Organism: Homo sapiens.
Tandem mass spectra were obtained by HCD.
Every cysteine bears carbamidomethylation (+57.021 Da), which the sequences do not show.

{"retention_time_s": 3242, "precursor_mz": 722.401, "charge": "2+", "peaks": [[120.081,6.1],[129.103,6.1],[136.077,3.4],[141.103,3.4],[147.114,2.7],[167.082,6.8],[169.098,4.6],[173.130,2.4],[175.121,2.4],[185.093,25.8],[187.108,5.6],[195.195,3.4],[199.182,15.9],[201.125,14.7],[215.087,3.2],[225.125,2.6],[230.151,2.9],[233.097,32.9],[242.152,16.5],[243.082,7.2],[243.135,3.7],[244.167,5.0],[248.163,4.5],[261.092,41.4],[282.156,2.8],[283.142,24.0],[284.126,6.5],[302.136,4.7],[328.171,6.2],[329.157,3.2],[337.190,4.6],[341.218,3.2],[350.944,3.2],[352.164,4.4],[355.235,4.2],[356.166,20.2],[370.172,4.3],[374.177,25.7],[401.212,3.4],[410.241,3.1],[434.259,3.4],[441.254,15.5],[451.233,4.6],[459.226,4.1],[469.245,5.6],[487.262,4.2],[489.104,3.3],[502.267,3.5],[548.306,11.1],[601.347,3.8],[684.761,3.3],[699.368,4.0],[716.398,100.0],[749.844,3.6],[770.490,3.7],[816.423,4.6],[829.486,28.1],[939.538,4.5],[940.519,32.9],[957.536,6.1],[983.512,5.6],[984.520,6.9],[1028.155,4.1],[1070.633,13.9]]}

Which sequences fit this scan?
EMLIQLPANSVTK (high)

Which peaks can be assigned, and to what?
129.103: y1-H2O
141.103: internal PA-CO
147.114: y1
169.098: internal PA
173.130: internal VT-CO
187.108: internal SV
201.125: internal VT
230.151: y2-H2O
233.097: a2
242.152: internal IQ
243.082: b2-H2O
248.163: y2
261.092: b2
283.142: internal PAN
355.235: internal LIQ
356.166: b3-H2O
370.172: internal PANS
374.177: b3
410.241: internal QLPA
434.259: y4
469.245: b4-H2O
487.262: b4
548.306: y5
699.368: y7-NH3
716.398: y7
829.486: y8
939.538: y9-H2O
940.519: y9-NH3
957.536: y9
1070.633: y10

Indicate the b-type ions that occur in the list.
b2, b3 and b4.

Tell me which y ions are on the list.
y1, y2, y4, y5, y7, y8, y9 and y10.